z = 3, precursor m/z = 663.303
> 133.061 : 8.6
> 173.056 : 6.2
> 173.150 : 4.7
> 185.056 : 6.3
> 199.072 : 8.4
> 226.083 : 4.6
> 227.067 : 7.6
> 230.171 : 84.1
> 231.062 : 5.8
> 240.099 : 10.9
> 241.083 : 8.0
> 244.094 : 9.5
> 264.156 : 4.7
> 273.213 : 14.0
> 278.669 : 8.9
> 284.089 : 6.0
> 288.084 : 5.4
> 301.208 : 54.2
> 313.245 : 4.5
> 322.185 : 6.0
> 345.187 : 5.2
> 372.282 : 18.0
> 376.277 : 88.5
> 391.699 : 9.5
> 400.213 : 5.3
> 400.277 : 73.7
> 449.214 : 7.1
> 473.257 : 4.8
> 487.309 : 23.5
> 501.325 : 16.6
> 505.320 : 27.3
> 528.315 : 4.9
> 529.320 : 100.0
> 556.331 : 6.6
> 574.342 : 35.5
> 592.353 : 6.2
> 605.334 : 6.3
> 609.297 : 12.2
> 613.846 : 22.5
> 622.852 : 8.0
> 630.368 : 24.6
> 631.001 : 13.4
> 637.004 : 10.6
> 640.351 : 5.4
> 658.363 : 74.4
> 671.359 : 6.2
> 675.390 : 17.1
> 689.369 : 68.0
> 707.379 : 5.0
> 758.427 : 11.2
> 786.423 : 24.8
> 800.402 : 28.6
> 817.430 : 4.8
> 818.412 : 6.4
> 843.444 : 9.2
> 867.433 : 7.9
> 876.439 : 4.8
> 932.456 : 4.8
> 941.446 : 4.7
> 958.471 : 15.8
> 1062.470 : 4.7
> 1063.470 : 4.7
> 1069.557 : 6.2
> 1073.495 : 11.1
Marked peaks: 376.277 -> y1, 505.320 -> y2, 301.208 -> b1, 400.277 -> b2, 529.320 -> b3, 658.363 -> b4, 786.423 -> b5, 843.444 -> b6, 958.471 -> b7, 1073.495 -> b8, 487.309 -> y2-H2O, 574.342 -> y3-H3PO4, 689.369 -> y4-H3PO4, 345.187 -> y4-H3PO4(2+), 817.430 -> y5-H3PO4, 932.456 -> y6-H3PO4, 640.351 -> b4-H2O, 941.446 -> b7-NH3, 273.213 -> a1, 372.282 -> a2, 501.325 -> a3, 630.368 -> a4, 758.427 -> a5, 173.056 -> internal GD, 231.062 -> internal DD, 244.094 -> internal DQ, 288.084 -> internal GDD, 230.171 -> cleaved tag
Leading candidate: [TMT6plex]-AVEEQGDDQDS[Phospho]EK[TMT6plex]
Estimated confidence: 99%
Other candidates: none
Chemical formula: C72[13C]8H129N18[15N]2O36P | Calculated monoisotopic mass: 1986.8825 Da | Cleavages seen: 10 of 12 | Precursor neutral mass: 1986.887 Da

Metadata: Sample source (organism): Mus musculus. Experimental condition: strain: C57BL/6J; material: pancreatic islets.